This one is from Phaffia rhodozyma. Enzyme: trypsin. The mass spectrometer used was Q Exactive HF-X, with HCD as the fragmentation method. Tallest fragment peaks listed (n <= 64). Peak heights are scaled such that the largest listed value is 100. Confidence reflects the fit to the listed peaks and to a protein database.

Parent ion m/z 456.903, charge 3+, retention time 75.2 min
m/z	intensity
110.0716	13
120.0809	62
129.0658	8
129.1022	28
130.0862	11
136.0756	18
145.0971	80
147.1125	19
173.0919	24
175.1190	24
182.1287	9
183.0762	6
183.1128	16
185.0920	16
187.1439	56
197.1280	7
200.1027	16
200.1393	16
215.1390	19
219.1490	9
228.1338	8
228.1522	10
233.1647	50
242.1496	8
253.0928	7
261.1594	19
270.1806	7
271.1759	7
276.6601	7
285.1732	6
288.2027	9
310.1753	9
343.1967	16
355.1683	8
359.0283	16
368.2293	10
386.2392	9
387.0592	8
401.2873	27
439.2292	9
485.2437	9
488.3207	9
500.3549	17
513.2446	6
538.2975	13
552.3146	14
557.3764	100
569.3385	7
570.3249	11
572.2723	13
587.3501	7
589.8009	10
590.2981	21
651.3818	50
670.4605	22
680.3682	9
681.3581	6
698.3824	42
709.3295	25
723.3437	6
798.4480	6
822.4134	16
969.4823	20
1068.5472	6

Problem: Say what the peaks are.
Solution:
147.1125,y1 +K
310.1753,y2 +Y
572.2723,y4 +DF
709.3295,y5 +H
355.1683,y5++
822.4134,y6 +L
969.4823,y7 +F
485.2437,y7++
1068.5472,y8 +V
173.0919,b2 +TA
129.1022,y1-H2O
130.0862,y1-NH3
589.8009,y9-H2O++
590.2981,y9-NH3++
145.0971,a2
513.2446,int. FLHD
110.0716,immonium H
120.0809,immonium F
136.0756,immonium Y

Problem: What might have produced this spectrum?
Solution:
1. TAQVFLHDFYK: 0.99
Likely interfering peptide: KGLSPSQIGVILR [z=3] - y1 175.1190, y2 288.2027, b4 386.2392, y3 401.2873, y4 500.3549, y5 557.3764, b6 570.3249, y6 670.4605, b7 698.3824